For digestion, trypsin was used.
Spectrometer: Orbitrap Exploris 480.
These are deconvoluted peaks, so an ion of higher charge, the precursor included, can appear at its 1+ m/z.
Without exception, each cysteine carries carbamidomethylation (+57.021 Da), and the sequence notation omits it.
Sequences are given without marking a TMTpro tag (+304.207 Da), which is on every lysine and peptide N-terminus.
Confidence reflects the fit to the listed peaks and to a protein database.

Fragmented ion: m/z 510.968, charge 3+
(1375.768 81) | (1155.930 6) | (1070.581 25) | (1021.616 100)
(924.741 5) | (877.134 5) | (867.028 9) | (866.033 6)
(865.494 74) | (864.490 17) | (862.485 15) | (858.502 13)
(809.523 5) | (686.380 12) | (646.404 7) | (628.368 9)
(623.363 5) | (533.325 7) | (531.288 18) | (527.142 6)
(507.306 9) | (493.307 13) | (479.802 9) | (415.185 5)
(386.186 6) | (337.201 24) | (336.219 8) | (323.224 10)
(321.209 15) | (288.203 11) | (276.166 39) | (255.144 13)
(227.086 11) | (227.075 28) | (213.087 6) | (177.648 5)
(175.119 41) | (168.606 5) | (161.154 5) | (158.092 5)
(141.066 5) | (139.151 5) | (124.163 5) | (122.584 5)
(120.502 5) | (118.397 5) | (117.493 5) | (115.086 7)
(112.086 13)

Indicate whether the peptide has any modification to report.
Nope.

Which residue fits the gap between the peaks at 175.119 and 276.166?
Delta = 101.047; match: threonine (T) (residue mass 101.048).

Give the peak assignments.
175.12 -> y1+ | 276.17 -> y2+ | 1070.58 -> y9+ | 337.20 -> b3++ | 112.09 -> Imm-R-NH3 | 858.50 -> y7+ | 507.31 -> b6++ | 628.37 -> b8++ | 158.09 -> y1-NH3+

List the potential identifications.
- RPDINLIETR (0.98)